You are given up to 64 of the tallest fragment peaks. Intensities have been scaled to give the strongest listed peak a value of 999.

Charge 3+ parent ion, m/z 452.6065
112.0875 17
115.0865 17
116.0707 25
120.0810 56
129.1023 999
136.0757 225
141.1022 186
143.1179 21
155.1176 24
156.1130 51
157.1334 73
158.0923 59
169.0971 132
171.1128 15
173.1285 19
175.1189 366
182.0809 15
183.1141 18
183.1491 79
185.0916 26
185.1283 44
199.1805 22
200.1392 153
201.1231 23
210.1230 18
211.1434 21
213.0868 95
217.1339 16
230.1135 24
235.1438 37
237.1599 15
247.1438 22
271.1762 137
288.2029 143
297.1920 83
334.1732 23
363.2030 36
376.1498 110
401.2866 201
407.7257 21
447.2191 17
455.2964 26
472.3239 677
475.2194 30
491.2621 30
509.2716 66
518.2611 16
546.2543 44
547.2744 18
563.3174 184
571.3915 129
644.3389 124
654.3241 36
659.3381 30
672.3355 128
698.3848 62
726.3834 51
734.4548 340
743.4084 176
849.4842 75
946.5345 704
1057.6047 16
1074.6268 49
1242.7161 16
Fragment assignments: 175.1189 y1; 288.2029 y2; 401.2866 y3; 472.3239 y4; 571.3915 y5; 734.4548 y6; 849.4842 y7; 946.5345 y8; 1074.6268 y9; 1242.7161 y11; 211.1434 b2; 158.0923 y1-NH3; 271.1762 y2-NH3; 455.2964 y4-NH3; 1057.6047 y9-NH3; 183.1491 a2; 141.1022 int PA-CO; 143.1179 int VA-CO; 157.1334 int AI-CO; 169.0971 int PA; 171.1128 int VA; 185.0916 int PD-CO; 185.1283 int AI; 200.1392 int AK; 213.0868 int PD; 297.1920 int PAK; 334.1732 int YVA; 376.1498 int PDY; 475.2194 int PDYV; 509.2716 int PAKPD; 546.2543 int PDYVA; 659.3381 int PDYVAI; 672.3355 int PAKPDY; 112.0875 Imm-R-NH3; 136.0757 Imm-Y
Match: IPAKPDYVAIIR - 0.99
Modified residues: none | Calculated mass: 1354.7973 Da | Precursor mass error: +0.3 ppm | Matched intensity: 68% | Protein match: Serine-protein kinase RsbW (rsbW, A0A0B6AMR2) | Protein positions: 12-23 | Residues the ladder does not order: none

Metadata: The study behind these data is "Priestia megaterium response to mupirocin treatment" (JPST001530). The sample was sourced from Priestia megaterium NBRC 15308 = ATCC 14581. Conditions of this sample: strain: NBRC 15308 (ATCC 14581). enzyme=trypsin. Instrument used: Q Exactive.